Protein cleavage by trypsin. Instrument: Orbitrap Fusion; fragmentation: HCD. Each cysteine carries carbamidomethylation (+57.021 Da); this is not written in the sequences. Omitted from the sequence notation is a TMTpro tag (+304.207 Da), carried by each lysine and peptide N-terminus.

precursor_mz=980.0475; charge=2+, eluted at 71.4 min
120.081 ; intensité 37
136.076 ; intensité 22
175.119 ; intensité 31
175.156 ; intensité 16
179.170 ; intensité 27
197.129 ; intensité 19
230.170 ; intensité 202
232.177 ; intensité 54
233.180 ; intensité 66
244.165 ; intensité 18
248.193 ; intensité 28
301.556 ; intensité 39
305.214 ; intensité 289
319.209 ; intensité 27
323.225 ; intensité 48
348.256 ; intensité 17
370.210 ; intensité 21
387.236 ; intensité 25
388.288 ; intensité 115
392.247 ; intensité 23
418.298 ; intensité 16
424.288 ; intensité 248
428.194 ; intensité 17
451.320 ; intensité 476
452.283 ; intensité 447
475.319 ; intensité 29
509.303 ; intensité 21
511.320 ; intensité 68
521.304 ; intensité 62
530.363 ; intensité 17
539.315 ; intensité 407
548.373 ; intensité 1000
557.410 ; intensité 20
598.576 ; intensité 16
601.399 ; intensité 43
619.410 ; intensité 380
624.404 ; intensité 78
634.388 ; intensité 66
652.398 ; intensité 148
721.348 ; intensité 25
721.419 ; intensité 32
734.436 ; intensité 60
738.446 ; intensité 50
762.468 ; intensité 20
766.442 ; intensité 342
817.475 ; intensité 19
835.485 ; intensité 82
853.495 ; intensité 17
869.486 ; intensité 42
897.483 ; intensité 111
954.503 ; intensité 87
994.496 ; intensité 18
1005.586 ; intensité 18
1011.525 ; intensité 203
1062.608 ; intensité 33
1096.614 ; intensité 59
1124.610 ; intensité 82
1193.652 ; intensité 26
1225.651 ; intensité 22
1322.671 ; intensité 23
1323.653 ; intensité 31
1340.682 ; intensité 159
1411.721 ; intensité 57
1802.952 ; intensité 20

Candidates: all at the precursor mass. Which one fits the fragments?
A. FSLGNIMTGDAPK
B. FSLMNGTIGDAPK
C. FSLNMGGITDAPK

Pick C, FSLNMGGITDAPK.

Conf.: 99%
Fragment annotation:
mz,ion
120.081,immonium F
305.214,cleaved tag
424.288,a1
451.320,y1
452.283,b1
511.320,a2
521.304,b2-H2O
530.363,y2-H2O
539.315,b2
548.373,y2
601.399,y3-H2O
619.410,y3
624.404,a3
634.388,b3-H2O
652.398,b3
734.436,y4
738.446,a4
766.442,b4
817.475,y5-H2O
835.485,y5
869.486,a5
897.483,b5
954.503,b6
994.496,b7-NH3
1005.586,y7
1011.525,b7
1062.608,y8
1096.614,a8
1124.610,b8
1193.652,y9
1225.651,b9
1322.671,b10-H2O
1323.653,b10-NH3
1340.682,b10
1411.721,b11